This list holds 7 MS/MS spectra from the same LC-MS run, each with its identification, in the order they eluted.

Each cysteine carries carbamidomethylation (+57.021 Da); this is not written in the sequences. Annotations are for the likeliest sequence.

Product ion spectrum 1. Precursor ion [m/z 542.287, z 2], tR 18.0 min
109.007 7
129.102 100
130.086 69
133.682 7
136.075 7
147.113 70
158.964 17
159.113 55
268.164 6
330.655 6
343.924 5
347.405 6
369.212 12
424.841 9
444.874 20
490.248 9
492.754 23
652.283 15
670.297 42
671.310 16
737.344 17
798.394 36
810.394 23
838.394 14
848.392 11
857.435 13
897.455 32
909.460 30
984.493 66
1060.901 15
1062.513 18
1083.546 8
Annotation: y(1)-H2O = 129.10; y(1)-NH3 = 130.09; y(1) = 147.11; a(2) = 159.11; b(3)-H2O = 268.16; y(9)(2+) = 492.75; y(6)-H2O = 652.28; y(6) = 670.30; b(7) = 737.34; y(7) = 798.39; a(8) = 810.39; b(8) = 838.39; y(8) = 897.46; y(9) = 984.49
Proposed peptide: VSVKEGDTVK + a sodium ion in place of a proton (+21.982 Da) (site open) (prob. 90%)

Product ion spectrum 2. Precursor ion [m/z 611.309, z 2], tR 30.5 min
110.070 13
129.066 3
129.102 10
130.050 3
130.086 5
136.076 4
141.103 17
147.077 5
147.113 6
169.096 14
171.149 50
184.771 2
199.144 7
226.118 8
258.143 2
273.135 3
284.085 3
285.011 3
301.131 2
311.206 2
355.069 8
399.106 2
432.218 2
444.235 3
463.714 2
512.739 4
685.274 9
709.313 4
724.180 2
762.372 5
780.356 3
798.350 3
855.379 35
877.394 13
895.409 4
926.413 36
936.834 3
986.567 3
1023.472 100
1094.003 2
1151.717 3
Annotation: y(1)-H2O = 129.07; y(1)-NH3 = 130.05; int(PA-CO) = 141.10; y(1) = 147.08; int(PA) = 169.10; a(2) = 171.15; b(2) = 199.14; int(PAG) = 226.12; int(GLS) = 258.14; y(2) = 284.09; y(3) = 399.11; y(9)(2+) = 463.71; y(6) = 685.27; y(7)-H2O = 780.36; y(7) = 798.35; y(8) = 855.38; y(9) = 926.41; y(10) = 1023.47
Proposed peptide: VVPAGLSAKDDQ, carrying a sodium ion in place of a proton (+21.982 Da) at an undetermined site (prob. 90%)

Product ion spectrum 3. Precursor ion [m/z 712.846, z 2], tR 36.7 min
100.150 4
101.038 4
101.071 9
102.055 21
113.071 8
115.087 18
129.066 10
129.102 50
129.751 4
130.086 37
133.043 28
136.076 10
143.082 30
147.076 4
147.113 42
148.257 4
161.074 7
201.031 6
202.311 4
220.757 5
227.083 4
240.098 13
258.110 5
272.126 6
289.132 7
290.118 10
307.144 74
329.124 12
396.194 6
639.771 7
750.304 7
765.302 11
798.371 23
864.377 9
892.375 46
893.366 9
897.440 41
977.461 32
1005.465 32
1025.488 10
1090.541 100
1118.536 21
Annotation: Imm-Q = 101.07; Imm-E = 102.06; a(2) = 115.09; y(1)-H2O = 129.10; y(1)-NH3 = 130.09; Imm-C(cam) = 133.04; b(2) = 143.08; y(1) = 147.11; int(EQ-H2O) = 240.10; int(EQ) = 258.11; b(3) = 272.13; y(2)-H2O = 289.13; y(2)-NH3 = 290.12; y(2) = 307.14; y(7) = 798.37; a(9) = 864.38; b(9) = 892.38; y(8) = 897.44; a(10) = 977.46; b(10) = 1005.47; y(9) = 1025.49; b(11) = 1118.54
Proposed peptide: AAEQQVGGELICK, carrying a sodium ion in place of a proton (+21.982 Da) at an undetermined site (prob. 90%)

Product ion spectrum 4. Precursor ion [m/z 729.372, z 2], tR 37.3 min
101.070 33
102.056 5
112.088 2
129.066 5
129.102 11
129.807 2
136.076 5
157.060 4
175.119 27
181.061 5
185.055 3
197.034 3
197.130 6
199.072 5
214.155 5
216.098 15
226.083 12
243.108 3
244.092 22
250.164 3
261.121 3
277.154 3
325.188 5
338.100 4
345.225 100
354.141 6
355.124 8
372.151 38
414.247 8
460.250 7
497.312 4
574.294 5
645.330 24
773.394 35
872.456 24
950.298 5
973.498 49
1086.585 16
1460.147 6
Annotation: Imm-Q = 101.07; Imm-E = 102.06; Imm-R-NH3 = 112.09; y(1) = 175.12; a(2) = 216.10; b(2)-H2O = 226.08; b(2) = 244.09; y(3) = 345.23; b(3)-H2O = 354.14; b(3)-NH3 = 355.12; b(3) = 372.15; y(4) = 460.25; y(5) = 574.29; y(6) = 645.33; y(7) = 773.39; y(8) = 872.46; y(9) = 973.50; y(10) = 1086.59
Proposed peptide: NEQLTVQANN(+0.98)GIR (prob. 99%)
Mods: deamidation on N10; Monoisotopic mass: 1456.7270 Da; Matched intensity: 81%; Order not fixed by the main ion series: N1-E2, G11-I12

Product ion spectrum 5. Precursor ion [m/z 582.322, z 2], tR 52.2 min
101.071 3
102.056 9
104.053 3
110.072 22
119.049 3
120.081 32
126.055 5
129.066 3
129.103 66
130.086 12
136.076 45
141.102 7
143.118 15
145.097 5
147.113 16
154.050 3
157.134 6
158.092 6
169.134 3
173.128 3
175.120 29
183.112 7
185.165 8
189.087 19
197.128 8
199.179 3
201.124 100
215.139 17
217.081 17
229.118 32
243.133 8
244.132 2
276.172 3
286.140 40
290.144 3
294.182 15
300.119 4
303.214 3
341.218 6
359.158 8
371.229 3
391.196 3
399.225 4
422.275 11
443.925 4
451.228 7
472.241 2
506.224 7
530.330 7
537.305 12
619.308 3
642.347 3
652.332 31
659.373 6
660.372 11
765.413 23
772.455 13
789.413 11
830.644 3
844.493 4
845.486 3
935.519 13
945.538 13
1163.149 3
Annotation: Imm-F = 120.08; y(1)-H2O = 129.10; y(1)-NH3 = 130.09; y(1) = 147.11; a(2) = 201.12; b(2) = 229.12; y(2)-H2O = 276.17; b(3) = 286.14; y(2) = 294.18; int(N(+0.98)DK) = 359.16; a(4) = 371.23; int(DKF) = 391.20; b(4) = 399.23; y(3) = 422.28; int(LN(+0.98)DK) = 472.24; int(N(+0.98)DKF) = 506.22; y(4) = 537.31; y(5) = 652.33; y(6) = 765.41; y(8) = 935.52
Proposed peptide: DLGLLN(+0.98)DKFK (prob. 99%)
Mods: deamidation on N6; Monoisotopic mass: 1162.6234 Da; Matched intensity: 54%; Order not fixed by the main ion series: D1-L2

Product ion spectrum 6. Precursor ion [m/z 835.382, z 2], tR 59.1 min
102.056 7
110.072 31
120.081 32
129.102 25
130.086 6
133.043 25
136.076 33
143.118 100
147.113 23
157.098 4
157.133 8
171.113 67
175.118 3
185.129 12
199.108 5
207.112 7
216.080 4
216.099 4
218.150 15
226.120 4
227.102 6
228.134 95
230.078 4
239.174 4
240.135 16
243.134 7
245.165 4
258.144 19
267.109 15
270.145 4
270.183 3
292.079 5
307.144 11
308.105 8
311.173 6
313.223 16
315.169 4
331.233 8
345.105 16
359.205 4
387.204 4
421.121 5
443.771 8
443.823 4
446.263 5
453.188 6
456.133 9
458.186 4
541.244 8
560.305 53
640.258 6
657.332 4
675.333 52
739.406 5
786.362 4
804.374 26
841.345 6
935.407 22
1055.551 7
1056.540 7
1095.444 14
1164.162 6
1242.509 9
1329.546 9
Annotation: Imm-E = 102.06; Imm-F = 120.08; y(1)-H2O = 129.10; y(1)-NH3 = 130.09; Imm-C(cam) = 133.04; a(2) = 143.12; y(1) = 147.11; int(VG) = 157.10; int(LA-CO) = 157.13; b(2) = 171.11; int(LA) = 185.13; y(2) = 218.15; b(3) = 228.13; int(N(+0.98)GG) = 230.08; int(GLS-H2O) = 240.14; int(GLS) = 258.14; int(VGL) = 270.18; int(CM) = 292.08; int(FC) = 308.11; y(3)-H2O = 313.22; y(3) = 331.23; int(N(+0.98)GGD) = 345.11; int(CME) = 421.12; y(4) = 446.26; y(6) = 560.31; y(7) = 675.33; y(8)-H2O = 786.36; y(8) = 804.37; y(9) = 935.41; y(10) = 1095.44; y(11) = 1242.51; y(12) = 1329.55
Proposed peptide: AVGLSFCMEN(+0.98)GGDLAK (prob. 99%)
Mods: deamidation on N10; Monoisotopic mass: 1668.7487 Da; Matched intensity: 75%; Order not fixed by the main ion series: A1-V2

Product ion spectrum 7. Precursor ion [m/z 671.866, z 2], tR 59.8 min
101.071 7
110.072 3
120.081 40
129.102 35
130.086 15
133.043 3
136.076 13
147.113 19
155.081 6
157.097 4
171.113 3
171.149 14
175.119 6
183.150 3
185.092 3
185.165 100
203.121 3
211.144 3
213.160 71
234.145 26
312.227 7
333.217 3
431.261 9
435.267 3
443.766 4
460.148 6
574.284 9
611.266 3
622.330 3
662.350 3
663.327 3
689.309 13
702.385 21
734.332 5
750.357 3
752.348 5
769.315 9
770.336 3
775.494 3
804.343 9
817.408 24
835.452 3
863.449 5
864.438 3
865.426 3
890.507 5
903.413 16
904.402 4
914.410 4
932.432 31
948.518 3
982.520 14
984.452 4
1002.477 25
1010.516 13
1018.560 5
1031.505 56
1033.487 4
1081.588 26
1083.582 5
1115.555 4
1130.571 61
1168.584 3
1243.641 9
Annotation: Imm-F = 120.08; y(1)-H2O = 129.10; y(1)-NH3 = 130.09; y(1) = 147.11; a(2) = 185.17; b(2) = 213.16; y(2) = 234.15; b(3) = 312.23; y(3) = 333.22; y(11)(2+) = 622.33; b(6) = 663.33; b(7) = 750.36; y(7) = 817.41; a(8) = 835.45; b(8) = 863.45; y(8)-H2O = 914.41; y(8) = 932.43; a(9) = 982.52; b(9) = 1010.52; y(9) = 1031.51; y(10) = 1130.57; y(11) = 1243.64
Proposed peptide: VLVVDDSIFVSK and a sodium ion in place of a proton (+21.982 Da), position not fixed by the fragments (prob. 90%)

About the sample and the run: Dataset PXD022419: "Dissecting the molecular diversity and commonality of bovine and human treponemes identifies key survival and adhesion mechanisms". Recorded for this sample: material: cell pellet. Digestion enzyme: trypsin. MS used: Q Exactive.